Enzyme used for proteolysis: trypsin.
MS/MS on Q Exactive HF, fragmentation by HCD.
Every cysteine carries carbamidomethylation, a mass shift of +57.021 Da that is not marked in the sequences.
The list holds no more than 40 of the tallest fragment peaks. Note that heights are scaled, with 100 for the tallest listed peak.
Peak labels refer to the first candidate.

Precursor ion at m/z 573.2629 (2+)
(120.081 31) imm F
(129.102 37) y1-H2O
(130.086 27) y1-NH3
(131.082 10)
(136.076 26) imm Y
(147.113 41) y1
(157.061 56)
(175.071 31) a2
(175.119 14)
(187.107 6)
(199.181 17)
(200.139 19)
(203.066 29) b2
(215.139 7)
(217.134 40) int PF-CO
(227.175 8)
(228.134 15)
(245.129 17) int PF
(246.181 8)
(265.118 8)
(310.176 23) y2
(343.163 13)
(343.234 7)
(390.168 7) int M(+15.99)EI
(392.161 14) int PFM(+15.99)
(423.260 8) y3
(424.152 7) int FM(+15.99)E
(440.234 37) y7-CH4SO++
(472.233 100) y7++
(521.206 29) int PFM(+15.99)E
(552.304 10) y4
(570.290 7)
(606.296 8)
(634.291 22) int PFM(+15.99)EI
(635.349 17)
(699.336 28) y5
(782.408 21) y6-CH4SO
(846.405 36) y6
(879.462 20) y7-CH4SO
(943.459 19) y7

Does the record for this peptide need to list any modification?
Yes: oxidation on M5.

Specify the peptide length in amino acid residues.
Number of residues: 9.

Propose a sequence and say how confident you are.
- SDPFM(+15.99)EIYK - 0.99

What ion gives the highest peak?
The ion at m/z 472.233 is y7++, corresponding to the last 7 residues (PFMEIYK), charge 2+.